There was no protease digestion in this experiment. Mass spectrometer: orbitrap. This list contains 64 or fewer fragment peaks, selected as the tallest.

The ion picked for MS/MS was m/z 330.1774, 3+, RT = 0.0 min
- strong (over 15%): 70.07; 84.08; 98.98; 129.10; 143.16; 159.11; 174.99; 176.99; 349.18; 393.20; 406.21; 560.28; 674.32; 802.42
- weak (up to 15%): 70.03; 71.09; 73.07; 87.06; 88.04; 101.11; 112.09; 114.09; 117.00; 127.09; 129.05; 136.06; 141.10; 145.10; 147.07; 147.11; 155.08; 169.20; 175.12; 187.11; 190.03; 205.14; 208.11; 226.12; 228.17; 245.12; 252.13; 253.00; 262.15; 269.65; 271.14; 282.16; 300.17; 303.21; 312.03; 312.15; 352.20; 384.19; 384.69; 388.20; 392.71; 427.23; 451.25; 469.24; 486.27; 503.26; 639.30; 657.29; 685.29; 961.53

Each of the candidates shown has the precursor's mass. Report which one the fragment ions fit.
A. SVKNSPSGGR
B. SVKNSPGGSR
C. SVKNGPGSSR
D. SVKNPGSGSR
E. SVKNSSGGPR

C fits best. Tally of matched b and y ions: 6 for A, 7 for B, 12 for C, 8 for D and 6 for E.

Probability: 0.99
Ion assignments: imm. P at 70.07, imm. K-NH3 at 84.08, imm. N at 87.06, imm. K at 101.11, imm. R-NH3 at 112.09, int(GP-CO) at 127.09, int(GP) at 155.08, a2 at 159.11, y1 at 175.12, b2 at 187.11, int(VK) at 228.17, y2-NH3 at 245.12, y5++ at 252.13, y2 at 262.15, y3 at 349.18, y4-H2O at 388.20, y8-H2O++ at 392.71, y8-NH3++ at 393.20, y4 at 406.21, y9++ at 451.25, b5-NH3 at 469.24, b5 at 486.27, y5 at 503.26, y6 at 560.28, y7-NH3 at 657.29, y7 at 674.32, y8 at 802.42